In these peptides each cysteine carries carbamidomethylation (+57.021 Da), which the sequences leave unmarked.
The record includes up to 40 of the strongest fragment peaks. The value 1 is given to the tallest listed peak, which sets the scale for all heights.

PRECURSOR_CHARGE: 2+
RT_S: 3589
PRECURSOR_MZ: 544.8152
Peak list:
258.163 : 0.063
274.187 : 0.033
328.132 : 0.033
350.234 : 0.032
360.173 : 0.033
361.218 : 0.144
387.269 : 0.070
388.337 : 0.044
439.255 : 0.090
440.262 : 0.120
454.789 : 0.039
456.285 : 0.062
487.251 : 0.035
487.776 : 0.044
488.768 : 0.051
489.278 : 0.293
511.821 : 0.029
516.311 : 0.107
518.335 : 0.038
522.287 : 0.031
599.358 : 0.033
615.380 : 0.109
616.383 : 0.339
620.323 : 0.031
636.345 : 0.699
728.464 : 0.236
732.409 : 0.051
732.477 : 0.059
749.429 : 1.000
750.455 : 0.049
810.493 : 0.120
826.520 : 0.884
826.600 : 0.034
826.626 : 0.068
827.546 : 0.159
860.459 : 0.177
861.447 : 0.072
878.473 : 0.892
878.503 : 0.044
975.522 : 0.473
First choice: IPELFQSVR
Assignment confidence: 0.90
Also possible: none
Mods: none | Chemical formula: C50H81N13O14 | Theoretical neutral mass: 1087.6026 Da | Bonds covered: 7 of 8 | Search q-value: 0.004 | Precursor neutral mass: 1087.616 Da | Residues the ladder does not order: V8-R9
Matched peaks:
y2: 274.187
y3: 361.218
int. PELF: 487.251
y4: 489.278
y5: 636.345
y6-NH3: 732.409
y6: 749.429
y7-H2O: 860.459
y7-NH3: 861.447
y7: 878.473
y8: 975.522
Likely interfering peptide: LM[Oxidation]PIVEIVR (2+), giving y3 387.269, y4 516.311, y5 615.380, y6 728.464

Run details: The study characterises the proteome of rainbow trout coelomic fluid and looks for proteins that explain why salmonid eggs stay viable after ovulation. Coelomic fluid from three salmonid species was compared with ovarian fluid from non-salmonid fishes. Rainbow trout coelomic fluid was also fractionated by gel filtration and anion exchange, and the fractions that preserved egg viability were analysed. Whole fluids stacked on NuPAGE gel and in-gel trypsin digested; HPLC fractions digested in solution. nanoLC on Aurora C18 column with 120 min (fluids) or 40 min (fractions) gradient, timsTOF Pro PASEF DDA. Proteins were proteolysed with trypsin. Tandem mass spectra were obtained on timsTOF Pro.